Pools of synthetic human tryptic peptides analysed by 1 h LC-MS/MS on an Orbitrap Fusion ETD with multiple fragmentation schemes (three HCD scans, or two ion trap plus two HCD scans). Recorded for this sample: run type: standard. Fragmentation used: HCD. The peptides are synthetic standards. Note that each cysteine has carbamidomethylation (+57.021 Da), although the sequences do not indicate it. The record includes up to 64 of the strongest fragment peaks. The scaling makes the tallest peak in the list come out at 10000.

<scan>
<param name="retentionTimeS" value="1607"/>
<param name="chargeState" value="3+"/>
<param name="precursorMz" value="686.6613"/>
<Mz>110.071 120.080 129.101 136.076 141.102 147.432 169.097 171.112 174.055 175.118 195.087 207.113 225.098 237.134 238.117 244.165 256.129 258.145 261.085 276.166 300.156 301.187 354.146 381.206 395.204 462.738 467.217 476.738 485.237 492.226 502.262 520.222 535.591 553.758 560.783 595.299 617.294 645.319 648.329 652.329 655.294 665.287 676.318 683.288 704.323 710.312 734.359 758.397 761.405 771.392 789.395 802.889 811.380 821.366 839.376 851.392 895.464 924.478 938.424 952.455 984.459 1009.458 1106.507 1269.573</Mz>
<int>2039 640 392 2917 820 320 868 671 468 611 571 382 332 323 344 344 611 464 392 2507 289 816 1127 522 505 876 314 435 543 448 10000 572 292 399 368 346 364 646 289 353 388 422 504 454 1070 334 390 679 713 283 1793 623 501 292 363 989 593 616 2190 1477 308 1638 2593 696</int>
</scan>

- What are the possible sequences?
  LGVTSHGHYPASFSDPETR 0.99

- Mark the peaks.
  110.071  imm. H
120.080  imm. F
136.076  imm. Y
141.102  internal PA-CO
169.097  internal PA
171.112  b2
175.118  y1
195.087  internal HG
225.098  internal SH
238.117  internal PAS-H2O
256.129  internal PAS
258.145  internal GVT
276.166  y2
395.204  b8^2
476.738  b9^2
485.237  y4-NH3
502.262  y4
553.758  y10^2
560.783  b11^2
595.299  b12-H2O^2
617.294  y5
652.329  b7
704.323  y6
761.405  a8
771.392  b8-H2O
789.395  b8
851.392  y7
938.424  y8
952.455  b9
1009.458  y9
1106.507  y10
1269.573  y11

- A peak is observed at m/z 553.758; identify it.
  Ion: y10^2. m/z: 553.758. Corresponds to the last 10 residues (PASFSDPETR), charge 2+.

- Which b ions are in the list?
  b2, b7, b8, b9 and b11.